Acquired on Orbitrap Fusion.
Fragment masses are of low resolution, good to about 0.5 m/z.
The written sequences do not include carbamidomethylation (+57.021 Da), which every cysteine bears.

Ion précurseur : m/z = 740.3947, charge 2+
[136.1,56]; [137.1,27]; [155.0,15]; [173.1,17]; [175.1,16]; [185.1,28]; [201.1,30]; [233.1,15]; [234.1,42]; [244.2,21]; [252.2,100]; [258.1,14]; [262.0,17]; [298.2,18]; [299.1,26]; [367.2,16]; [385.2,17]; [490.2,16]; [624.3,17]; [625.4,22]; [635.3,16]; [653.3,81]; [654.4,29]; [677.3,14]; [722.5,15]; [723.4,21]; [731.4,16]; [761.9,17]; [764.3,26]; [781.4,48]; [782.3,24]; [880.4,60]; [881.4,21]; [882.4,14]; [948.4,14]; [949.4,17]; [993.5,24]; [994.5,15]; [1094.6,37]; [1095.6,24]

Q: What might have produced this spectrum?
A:
1. AEGQTLVQPSVANR(+10) - 0.99

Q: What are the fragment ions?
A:
| m/z | ion |
|---|---|
| 173.1 | a2 |
| 185.1 | y1 |
| 201.1 | b2 |
| 258.1 | b3 |
| 299.1 | y2 |
| 635.3 | y6-H2O |
| 653.3 | y6 |
| 654.4 | y6+i |
| 731.4 | parent-H2O^2 |
| 781.4 | y7 |
| 782.3 | y7+i |
| 880.4 | y8 |
| 881.4 | y8+i |
| 993.5 | y9 |
| 994.5 | y9+i |
| 1094.6 | y10 |
| 1095.6 | y10+i |

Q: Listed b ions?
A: b2 and b3.